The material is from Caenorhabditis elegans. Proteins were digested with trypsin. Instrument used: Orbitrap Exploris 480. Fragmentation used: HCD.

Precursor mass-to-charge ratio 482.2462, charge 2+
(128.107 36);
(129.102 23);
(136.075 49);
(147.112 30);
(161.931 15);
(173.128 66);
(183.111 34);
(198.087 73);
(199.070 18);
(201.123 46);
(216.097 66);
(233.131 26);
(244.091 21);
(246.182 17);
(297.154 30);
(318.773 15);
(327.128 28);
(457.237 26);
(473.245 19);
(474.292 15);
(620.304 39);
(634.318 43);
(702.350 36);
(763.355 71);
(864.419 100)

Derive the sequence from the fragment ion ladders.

A precursor at m/z 482.2462 with charge 2+ means a neutral mass of 962.478 Da.

Beginning at water plus a proton (19.018), read the y ions from the C-terminus:
y1 147.112: +128.094 = K
y2 246.182: +99.070 = V
y4 474.292: +228.110 = a gap that may be D + L/I, or E + V, or M + P (this step gives no order)
y5 634.318: +160.026 = C(+57.02)
y6 763.355: +129.037 = E
y7 864.419: +101.064 = T
Going from the last y ion to the whole peptide (MH+): 99.07 = V

These steps get as far as VTEC[Carbamidomethyl][gap 228.110]VK, leaving the gaps open.

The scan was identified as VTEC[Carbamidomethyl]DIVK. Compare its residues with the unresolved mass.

DI accounts for the 228.110 gap (calc. 228.111).
The whole peptide comes to 962.474 Da, against 962.478 measured.

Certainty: confident
Interpreted peaks: y1 at 147.112 | y2 at 246.182 | y4 at 474.292 | y5 at 634.318 | y6 at 763.355 | y7 at 864.419 | b2 at 201.123 | y1-H2O at 129.102 | b2-H2O at 183.111 | a2 at 173.128 | precursor-H2O++ at 473.245